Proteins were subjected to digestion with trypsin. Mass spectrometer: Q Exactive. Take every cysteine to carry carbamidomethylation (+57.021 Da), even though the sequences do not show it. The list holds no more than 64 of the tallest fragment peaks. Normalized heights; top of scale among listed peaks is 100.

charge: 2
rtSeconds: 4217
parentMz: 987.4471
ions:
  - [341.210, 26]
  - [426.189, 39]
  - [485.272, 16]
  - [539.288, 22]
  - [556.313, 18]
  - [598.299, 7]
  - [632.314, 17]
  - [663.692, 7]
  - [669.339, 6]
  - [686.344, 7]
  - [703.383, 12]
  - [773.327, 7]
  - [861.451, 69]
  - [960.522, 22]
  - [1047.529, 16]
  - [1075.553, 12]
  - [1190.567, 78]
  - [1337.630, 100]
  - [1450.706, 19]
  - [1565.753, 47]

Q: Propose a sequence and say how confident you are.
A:
1) S[Phospho]QLDLFDDVGTFASGPPK 99%

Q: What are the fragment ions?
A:
1337.630 → y13+
1190.567 → y12+
861.451 → y9+
1565.753 → y15+
960.522 → y10+
539.288 → b5-H3PO4+
1450.706 → y14+
556.313 → y6+
485.272 → y5+
1075.553 → y11+
703.383 → y7+
686.344 → b6-H3PO4+

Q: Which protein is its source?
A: ADP-ribosylation factor GTPase-activating protein 2 (ARFGAP2, Q8N6H7), residues 340 to 357.